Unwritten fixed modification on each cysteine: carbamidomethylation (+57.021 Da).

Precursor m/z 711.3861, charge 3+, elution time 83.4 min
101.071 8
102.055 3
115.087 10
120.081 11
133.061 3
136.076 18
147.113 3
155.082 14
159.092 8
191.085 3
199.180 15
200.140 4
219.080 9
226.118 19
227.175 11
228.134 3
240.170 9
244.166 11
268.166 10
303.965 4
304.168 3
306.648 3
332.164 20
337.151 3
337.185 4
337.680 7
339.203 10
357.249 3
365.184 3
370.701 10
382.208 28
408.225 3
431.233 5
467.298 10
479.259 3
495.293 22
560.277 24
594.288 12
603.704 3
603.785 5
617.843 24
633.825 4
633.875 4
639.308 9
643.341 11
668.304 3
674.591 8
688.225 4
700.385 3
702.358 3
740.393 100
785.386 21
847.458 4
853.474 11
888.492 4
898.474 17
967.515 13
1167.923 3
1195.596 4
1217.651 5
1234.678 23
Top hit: M[Oxidation]ALVEPQIPGINIPPNVADK, high
Modified residues: oxidation on M1
Molecular formula: C95H158N24O29S
Calculated monoisotopic mass: 2131.1347 Da
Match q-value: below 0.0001
Residues whose order the peaks leave open: M1-A2, P6-Q7, P9-I11, P15-D19
Fragment assignments: 101.071 imm. Q; 102.055 imm. E; 147.113 y1; 155.082 b2-CH4SO; 191.085 a2; 200.140 internal IN-CO; 219.080 b2; 226.118 internal PQ; 228.134 internal IN; 268.166 b3-CH4SO; 304.168 a3; 332.164 b3; 339.203 internal PQI; 370.701 y7^2; 382.208 internal PGIN; 408.225 internal PPNV; 431.233 b4; 479.259 internal PPNVA; 495.293 internal PGINI; 560.277 b5; 594.288 internal PPNVAD; 617.843 y12^2; 643.341 y6; 740.393 y7; 785.386 b7; 853.474 y8; 898.474 b8; 967.515 y9; 1217.651 y12-NH3; 1234.678 y12

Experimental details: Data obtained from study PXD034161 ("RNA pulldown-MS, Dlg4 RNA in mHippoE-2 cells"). This one is from Mus musculus. Sample details: strain: mHippoE-2; material: hippocampal cell line lysate; extract: RNA pulldown, streptavidin-agarose, biotin elution. Digestion: trypsin. Spectrometer: Q Exactive HF.